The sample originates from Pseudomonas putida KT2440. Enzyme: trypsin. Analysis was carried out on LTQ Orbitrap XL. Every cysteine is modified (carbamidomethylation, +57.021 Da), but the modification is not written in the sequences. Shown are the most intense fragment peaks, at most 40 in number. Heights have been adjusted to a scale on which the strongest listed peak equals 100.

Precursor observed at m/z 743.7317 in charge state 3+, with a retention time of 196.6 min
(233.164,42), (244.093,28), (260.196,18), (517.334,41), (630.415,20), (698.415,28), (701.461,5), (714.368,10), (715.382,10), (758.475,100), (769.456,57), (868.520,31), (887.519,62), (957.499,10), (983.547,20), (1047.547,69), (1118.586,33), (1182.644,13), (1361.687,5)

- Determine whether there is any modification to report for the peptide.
  No modification to report.

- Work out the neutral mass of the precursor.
  Multiplying (m/z − 1.00728) by 3 gives a neutral mass of 2228.173 Da.

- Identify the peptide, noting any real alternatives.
  KLGTVAQAVDQACEGAISAVLK
Est. probability: 0.99

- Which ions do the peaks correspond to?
  internal-DQ = 244.093, y2 = 260.196, y5 = 517.334, y6 = 630.415, b7 = 698.415, y7 = 701.461, y8 = 758.475, b8 = 769.456, b9 = 868.520, y9 = 887.519, b10 = 983.547, y10 = 1047.547, y11 = 1118.586, b12 = 1182.644, y13 = 1361.687